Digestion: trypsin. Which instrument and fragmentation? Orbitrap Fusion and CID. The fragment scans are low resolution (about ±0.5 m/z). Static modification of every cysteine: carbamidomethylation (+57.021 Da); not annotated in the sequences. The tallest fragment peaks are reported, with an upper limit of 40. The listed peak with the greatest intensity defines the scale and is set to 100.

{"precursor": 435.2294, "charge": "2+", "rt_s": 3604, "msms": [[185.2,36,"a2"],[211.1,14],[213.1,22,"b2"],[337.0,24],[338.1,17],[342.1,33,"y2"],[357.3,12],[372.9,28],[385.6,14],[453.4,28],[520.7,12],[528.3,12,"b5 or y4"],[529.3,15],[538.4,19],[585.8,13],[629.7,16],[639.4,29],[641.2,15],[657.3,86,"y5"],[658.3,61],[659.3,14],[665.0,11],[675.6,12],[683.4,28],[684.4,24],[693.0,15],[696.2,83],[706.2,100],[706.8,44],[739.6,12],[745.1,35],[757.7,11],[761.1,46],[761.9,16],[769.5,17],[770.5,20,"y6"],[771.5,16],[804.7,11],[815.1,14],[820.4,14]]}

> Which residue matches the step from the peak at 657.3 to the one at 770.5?
A residue mass of 113.1, that of leucine or isoleucine (L/I), matches the observed gap of 113.2.

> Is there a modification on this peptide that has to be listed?
No, nothing to report.

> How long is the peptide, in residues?
A total of 7 residues.

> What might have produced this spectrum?
VIEVSHW
Estimated confidence: 98%

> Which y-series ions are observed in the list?
y2, y5 and y6.

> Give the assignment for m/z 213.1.
Peak m/z 213.1 -> b2: the first 2 residues (VI), charge 1+.

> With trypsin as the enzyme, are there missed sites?
No missed sites.

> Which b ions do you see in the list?
b2.